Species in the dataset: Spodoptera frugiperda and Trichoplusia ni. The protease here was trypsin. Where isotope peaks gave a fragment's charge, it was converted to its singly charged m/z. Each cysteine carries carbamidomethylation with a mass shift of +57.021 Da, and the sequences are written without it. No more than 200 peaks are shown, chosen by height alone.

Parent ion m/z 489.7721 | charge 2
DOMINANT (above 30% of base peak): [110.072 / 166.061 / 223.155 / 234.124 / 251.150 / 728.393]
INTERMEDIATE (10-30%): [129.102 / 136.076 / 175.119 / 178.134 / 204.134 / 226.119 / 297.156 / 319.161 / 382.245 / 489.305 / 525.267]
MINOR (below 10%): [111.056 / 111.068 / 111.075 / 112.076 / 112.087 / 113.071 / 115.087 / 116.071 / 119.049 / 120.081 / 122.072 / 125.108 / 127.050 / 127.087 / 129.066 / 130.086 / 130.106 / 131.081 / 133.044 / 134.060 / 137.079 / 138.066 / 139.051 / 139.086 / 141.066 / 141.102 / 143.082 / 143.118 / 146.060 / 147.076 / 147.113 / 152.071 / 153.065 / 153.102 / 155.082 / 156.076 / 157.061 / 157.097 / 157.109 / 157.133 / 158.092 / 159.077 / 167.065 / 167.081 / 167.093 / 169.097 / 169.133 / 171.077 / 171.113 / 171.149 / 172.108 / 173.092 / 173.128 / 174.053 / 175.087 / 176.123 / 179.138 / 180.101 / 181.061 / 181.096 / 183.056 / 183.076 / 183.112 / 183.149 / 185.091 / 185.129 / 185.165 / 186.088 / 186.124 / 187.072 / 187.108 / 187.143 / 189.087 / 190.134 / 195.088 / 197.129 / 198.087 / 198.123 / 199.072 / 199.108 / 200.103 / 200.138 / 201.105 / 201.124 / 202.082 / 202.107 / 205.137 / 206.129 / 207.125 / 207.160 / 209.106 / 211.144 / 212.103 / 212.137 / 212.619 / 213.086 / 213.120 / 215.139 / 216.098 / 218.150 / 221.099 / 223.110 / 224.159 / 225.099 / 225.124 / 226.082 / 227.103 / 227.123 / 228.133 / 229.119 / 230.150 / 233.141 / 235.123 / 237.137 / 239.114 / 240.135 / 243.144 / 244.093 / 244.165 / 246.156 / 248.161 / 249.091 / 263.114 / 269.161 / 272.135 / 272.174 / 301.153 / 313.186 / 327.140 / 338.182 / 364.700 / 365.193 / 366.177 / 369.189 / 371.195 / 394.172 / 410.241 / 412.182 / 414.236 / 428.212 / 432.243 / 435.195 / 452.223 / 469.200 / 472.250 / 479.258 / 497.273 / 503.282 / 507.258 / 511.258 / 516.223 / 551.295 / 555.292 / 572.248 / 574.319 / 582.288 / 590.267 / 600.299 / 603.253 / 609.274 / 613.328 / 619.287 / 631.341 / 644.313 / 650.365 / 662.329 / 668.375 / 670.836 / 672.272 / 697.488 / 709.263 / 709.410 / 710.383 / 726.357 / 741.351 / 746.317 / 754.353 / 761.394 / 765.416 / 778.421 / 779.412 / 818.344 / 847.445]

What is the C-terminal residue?
Lysine (K).

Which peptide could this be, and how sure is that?
LHPGAALDGK
Assignment confidence: high

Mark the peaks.
H immonium	110.072
H immonium isotope	111.075
int. AA-CO	115.087
int. PG-CO	127.087
int. GA	129.066
y1-H2O	129.102
y1-NH3	130.086
y1-H2O isotope	130.106
int. AA	143.082
y1	147.113
int. PG	155.082
int. AL-CO	157.133
int. AL	185.129
y2-H2O	186.124
y2-NH3	187.108
int. GAA	200.103
int. GAA isotope	201.105
int. LD-CO	201.124
y2	204.134
y2 isotope	205.137
a2	223.155
a2 isotope	224.159
int. PGA	226.119
int. PGA isotope	227.123
int. LD	229.119
b2-H2O	233.141
b2	251.150
int. PGAA	297.156
y3-H2O	301.153
int. GAAL	313.186
y3	319.161
y8++	364.700
int. AALD	371.195
int. PGAAL	410.241
y4-H2O	414.236
y4	432.243
y5	503.282
int. PGAALD	525.267
y6	574.319
y7-H2O	613.328
y7	631.341
y8-H2O	710.383
y8	728.393
y9-H2O	847.445

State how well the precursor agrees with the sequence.
We calculate m/z 489.7720, so the error is +0.2 ppm.

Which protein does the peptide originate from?
AFG3-like protein 2 (LOC118277864, A0A2H1WV73, Spodoptera frugiperda), residues 172 to 181.